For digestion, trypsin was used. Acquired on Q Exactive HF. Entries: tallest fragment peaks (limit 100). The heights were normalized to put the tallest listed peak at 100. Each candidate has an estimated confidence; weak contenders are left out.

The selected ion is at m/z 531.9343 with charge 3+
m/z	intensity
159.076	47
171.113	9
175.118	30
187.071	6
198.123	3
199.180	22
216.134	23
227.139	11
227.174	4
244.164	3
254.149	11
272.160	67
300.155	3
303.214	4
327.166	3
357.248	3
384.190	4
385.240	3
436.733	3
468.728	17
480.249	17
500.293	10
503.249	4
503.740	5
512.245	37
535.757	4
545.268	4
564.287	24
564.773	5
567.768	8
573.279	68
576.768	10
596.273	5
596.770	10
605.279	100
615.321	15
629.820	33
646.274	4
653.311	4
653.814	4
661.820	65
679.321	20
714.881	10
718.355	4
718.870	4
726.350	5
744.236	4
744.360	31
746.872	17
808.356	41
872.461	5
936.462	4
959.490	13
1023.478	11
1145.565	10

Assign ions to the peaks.
175.118 [y1], 303.214 [y2], 564.287 [y4], 679.321 [y5], 808.356 [y6], 936.462 [y7], 468.728 [y7²⁺], 1023.478 [y8], 512.245 [y8²⁺], 576.768 [y9²⁺], 605.279 [y10²⁺], 661.820 [y11²⁺], 718.355 [y12²⁺], 746.872 [y13²⁺], 159.076 [b2], 272.160 [b3], 385.240 [b4], 500.293 [y4-CH4SO], 615.321 [y5-CH4SO], 744.360 [y6-CH4SO], 872.461 [y7-CH4SO], 436.733 [y7-CH4SO²⁺], 959.490 [y8-CH4SO], 480.249 [y8-CH4SO²⁺], 503.249 [y8-H2O²⁺], 503.740 [y8-NH3²⁺], 567.768 [y9-H2O²⁺], 573.279 [y10-CH4SO²⁺], 596.273 [y10-H2O²⁺], 596.770 [y10-NH3²⁺], 629.820 [y11-CH4SO²⁺], 653.311 [y11-NH3²⁺], 254.149 [b3-H2O], 244.164 [a3], 357.248 [a4], 171.113 [internal-GL], 187.071 [internal-GE], 198.123 [internal-SK-H2O], 199.180 [internal-LI-CO], 216.134 [internal-SK], 227.174 [internal-LI], 300.155 [internal-IGE], 653.814 [y11-NH3²⁺ 13C]

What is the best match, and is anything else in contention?
TGLIGESKEDNM[Oxidation]KR - confident

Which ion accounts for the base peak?
m/z 605.279 represents y10²⁺, namely the last 10 residues (GESKEDNMKR), charge 2+.